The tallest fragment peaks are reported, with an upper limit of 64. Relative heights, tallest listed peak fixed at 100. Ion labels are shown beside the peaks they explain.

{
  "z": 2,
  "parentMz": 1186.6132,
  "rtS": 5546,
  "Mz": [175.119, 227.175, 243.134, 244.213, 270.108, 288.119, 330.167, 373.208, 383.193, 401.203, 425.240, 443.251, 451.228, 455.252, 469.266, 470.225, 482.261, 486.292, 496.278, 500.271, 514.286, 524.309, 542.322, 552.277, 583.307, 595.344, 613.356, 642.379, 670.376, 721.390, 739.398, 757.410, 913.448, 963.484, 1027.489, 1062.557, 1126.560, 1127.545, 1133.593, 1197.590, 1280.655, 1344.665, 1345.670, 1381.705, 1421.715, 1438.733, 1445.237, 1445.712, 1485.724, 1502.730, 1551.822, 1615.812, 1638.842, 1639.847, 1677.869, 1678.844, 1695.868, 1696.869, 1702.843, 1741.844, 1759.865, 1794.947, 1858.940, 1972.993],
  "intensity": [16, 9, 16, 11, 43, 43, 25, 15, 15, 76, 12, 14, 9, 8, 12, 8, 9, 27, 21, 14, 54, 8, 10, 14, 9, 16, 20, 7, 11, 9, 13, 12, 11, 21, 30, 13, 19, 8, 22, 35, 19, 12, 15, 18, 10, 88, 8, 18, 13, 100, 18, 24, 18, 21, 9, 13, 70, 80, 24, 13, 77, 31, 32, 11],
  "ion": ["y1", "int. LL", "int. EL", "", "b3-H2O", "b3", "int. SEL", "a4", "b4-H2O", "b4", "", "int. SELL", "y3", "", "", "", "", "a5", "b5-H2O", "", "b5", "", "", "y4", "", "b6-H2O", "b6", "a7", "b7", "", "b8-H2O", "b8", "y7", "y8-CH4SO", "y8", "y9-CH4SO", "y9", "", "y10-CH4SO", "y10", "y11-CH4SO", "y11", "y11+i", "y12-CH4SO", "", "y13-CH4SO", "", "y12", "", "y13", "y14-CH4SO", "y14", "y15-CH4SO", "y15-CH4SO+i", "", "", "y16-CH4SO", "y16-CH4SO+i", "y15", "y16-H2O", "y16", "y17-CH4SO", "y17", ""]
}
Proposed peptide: ASELLVGSIGTFAVNTLM(+15.99)TFER
Match confidence: 99%
Chemical formula: C105H170N26O34S
Explained intensity: 88%
Bonds covered: 16 of 21
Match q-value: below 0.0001
Source protein: Proteasome regulatory subunit, putative (EHI_054230, C4M6T7)
Species: Entamoeba histolytica
Neutral mass: 2371.212 Da

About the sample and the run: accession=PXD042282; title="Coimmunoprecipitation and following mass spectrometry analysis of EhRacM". The biological source of the sample is Entamoeba histolytica HM-1:IMSS. Sample conditions: strain: HM-1:IMSS; material: trophozoites; genotype: empty vector (pEhEx-HA mock); treatment: DSP crosslinking; medium: BIS medium; extract: anti-HA co-immunoprecipitation eluate. Protein digestion was performed with trypsin. The peptides were measured on Orbitrap Fusion Lumos.